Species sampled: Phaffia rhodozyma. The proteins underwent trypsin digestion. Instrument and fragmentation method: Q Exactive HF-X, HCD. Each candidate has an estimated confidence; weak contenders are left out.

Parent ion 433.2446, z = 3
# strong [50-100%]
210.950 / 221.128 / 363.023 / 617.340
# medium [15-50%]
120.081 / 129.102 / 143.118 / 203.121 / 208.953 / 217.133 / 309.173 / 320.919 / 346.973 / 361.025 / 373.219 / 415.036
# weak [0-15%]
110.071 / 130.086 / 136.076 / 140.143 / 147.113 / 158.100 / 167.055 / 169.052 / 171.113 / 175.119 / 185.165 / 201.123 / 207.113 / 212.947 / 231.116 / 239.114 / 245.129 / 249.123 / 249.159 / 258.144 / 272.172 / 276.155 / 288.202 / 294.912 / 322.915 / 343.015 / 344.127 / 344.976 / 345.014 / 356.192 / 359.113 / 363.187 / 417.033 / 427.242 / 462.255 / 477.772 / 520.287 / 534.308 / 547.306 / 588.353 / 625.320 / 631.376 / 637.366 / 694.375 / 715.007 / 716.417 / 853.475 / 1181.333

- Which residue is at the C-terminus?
  K = lysine.

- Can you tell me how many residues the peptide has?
  11 residues.

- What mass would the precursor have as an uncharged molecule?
  In daltons, 1296.712, from (m/z − 1.00728) × 3.

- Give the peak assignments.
  H immonium at 110.071, y1-H2O at 129.102, y1-NH3 at 130.086, y1 at 147.113, a2 at 203.121, b2 at 231.116, y2-H2O at 258.144, y2 at 276.155, y7^2 at 427.242, y9^2 at 534.308, y6 at 716.417, y7 at 853.475

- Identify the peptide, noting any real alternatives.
  MVLTHVDLIEK - 0.99

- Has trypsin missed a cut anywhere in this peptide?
  The peptide contains none.

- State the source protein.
  DNA-directed RNA polymerases I, II, and III subunit RPABC5 (A0A0F7SIE7), residues 48 to 58.

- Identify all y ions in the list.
  y1, y2, y6, y7 and y9.

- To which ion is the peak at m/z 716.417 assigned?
  The ion y6 accounts for m/z 716.417: the last 6 residues (VDLIEK), charge 1+.